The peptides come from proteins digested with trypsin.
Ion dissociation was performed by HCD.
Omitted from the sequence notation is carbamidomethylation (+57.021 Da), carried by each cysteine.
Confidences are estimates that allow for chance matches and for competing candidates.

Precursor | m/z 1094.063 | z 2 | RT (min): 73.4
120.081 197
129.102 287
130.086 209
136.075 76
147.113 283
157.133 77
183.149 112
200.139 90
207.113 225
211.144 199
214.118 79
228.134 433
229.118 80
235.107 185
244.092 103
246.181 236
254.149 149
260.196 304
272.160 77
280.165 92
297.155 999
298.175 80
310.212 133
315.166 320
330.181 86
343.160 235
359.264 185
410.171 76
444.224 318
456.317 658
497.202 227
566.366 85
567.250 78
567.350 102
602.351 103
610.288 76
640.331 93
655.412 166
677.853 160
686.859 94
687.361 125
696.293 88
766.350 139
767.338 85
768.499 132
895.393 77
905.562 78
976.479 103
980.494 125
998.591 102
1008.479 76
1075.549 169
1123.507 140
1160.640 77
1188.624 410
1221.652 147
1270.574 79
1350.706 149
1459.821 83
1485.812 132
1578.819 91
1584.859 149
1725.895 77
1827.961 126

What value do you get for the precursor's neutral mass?
2186.111 Da. Working: subtract the proton mass 1.00728 from the m/z, then multiply by 2.

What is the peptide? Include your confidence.
  [+43.0058]-AISFFDLESDNHLAQPLVK, 99%

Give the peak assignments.
immonium F = 120.081, y1-H2O+ = 129.102, y1-NH3+ = 130.086, y1+ = 147.113, int. PL-CO = 183.149, a2+ = 200.139, int. SF-CO = 207.113, int. PL = 211.144, b2+ = 228.134, int. DL = 229.118, int. SF = 235.107, y2+ = 246.181, b3-H2O+ = 297.155, int. PLV = 310.212, b3+ = 315.166, y3+ = 359.264, int. FFD = 410.171, b4-H2O+ = 444.224, y4+ = 456.317, int. SFFD = 497.202, y5-NH3+ = 567.350, y6+ = 655.412, y7+ = 768.499, y8+ = 905.562, y17++ = 980.494, y11+ = 1221.652, y12+ = 1350.706, y14+ = 1578.819, y15+ = 1725.895

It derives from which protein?
Probable ATP-dependent RNA helicase DDX4 (DDX4, Q9NQI0), residues 640 to 658.

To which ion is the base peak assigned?
mz=297.155; ion=b3-H2O+; description=the first 3 residues (AIS), charge 1+ after loss of water

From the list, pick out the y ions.
y1, y2, y3, y4, y6, y7, y8, y11, y12, y14, y15 and y17.

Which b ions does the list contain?
b2 and b3.